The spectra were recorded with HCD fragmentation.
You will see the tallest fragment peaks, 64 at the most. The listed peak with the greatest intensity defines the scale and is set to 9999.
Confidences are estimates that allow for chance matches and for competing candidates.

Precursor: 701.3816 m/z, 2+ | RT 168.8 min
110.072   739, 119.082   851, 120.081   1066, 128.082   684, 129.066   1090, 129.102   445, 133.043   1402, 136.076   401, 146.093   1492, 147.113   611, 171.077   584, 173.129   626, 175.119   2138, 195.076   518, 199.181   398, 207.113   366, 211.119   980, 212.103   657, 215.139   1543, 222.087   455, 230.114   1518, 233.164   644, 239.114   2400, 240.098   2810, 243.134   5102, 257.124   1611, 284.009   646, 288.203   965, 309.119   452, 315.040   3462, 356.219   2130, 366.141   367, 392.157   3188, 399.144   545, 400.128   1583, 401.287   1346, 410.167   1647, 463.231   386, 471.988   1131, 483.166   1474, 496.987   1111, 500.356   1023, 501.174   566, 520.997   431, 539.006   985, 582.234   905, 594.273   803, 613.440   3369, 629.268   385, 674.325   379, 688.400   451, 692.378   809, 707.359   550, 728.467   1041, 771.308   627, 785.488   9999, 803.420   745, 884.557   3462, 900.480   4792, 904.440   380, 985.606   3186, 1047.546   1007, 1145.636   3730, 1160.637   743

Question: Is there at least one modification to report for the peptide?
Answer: Yes: carbamidomethylation on C3.

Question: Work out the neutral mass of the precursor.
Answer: 1400.749 Da; that is (m/z − 1.00728) times 2.

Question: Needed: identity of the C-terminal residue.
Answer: R = arginine.

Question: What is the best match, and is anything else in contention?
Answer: QQC[Carbamidomethyl]TVGDIVLLR
Confidence in the match: very strong, 99%

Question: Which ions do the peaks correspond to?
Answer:
m/z 175.119: y1
m/z 288.203: y2
m/z 401.287: y3
m/z 500.356: y4
m/z 613.440: y5
m/z 728.467: y6
m/z 785.488: y7
m/z 884.557: y8
m/z 985.606: y9
m/z 1145.636: y10
m/z 257.124: b2
m/z 239.114: b2-H2O
m/z 240.098: b2-NH3
m/z 399.144: b3-H2O
m/z 400.128: b3-NH3
m/z 501.174: b4-NH3
m/z 771.308: b7-H2O
m/z 692.378: parent-H2O²⁺
m/z 133.043: immonium C(cam)